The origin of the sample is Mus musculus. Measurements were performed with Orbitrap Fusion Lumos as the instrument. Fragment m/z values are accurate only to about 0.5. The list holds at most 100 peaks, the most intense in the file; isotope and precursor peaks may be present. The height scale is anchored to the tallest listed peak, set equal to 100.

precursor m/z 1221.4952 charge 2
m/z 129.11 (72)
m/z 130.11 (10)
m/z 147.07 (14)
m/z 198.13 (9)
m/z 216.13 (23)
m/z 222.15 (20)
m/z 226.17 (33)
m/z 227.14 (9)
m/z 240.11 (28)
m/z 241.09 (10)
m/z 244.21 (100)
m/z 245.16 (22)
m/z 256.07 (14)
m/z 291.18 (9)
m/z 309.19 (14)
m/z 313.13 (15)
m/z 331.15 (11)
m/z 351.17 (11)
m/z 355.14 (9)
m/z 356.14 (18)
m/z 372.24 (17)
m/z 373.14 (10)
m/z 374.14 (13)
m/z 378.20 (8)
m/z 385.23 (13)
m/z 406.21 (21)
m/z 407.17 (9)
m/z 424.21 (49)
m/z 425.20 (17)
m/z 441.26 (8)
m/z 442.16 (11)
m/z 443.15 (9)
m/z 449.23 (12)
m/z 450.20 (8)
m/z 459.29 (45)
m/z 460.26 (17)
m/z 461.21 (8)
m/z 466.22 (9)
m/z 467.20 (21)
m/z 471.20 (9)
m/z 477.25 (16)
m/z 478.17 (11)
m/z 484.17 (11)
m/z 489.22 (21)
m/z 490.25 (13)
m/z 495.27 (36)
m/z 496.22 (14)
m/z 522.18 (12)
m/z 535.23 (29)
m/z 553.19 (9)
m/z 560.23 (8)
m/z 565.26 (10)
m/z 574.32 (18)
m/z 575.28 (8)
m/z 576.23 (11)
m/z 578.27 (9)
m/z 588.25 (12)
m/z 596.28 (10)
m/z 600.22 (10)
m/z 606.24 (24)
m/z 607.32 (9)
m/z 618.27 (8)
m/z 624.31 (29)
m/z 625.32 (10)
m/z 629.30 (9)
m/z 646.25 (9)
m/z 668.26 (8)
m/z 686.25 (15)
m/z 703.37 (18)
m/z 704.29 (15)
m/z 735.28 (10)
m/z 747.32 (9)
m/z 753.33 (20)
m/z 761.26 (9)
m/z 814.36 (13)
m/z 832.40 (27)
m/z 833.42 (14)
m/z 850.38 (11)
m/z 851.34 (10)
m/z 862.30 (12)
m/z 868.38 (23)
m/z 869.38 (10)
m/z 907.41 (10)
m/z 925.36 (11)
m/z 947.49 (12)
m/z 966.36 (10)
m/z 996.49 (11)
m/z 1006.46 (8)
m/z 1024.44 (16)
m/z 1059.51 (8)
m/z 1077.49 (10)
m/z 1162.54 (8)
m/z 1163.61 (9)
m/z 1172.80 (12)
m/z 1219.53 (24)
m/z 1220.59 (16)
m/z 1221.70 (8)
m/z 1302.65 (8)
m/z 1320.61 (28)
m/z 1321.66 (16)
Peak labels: y1-H2O 129.11; y1 147.07; b2-H2O 222.15; y2-H2O 226.17; b2 240.11; y2 244.21; b3-H3PO4 309.19; y3 372.24; b3 407.17; b4-H3PO4 424.21; b4-H3PO4 M+1 425.20; y4-H2O 441.26; y4 459.29; y4 M+1 460.26; b5-H3PO4 495.27; b5-H3PO4 M+1 496.22; b4 522.18; a5 565.26; y5 574.32; b5-NH3 576.23; b6-H3PO4 624.31; b6-H3PO4 M+1 625.32; y6 703.37; b7-H3PO4 753.33; y7-H2O 814.36; y7 832.40; y7 M+1 833.42; b8-H3PO4 868.38; b8-H3PO4 M+1 869.38; b9-H3PO4 925.36; y8 947.49; b8 966.36; b10-H3PO4 1024.44; y10 1162.54; y12-H2O 1302.65; y12 1320.61; y12 M+1 1321.66
Peptide call: [-17.0265]-QKS[+79.9663]DAEEDGVTGSQDEEDSKPK
ID confidence: 0.99
Also possible: nothing close
Modified residues: ammonia loss on the N-terminus and phosphorylation on S3
Elemental formula: C94H149N26O48P
Calculated monoisotopic mass: 2440.9755 Da
Cleavages seen: 14 of 21
Protein: Calnexin (Canx, P35564)
Protein positions: 551-572
Species: Mus musculus
Precursor neutral mass: 2440.976 Da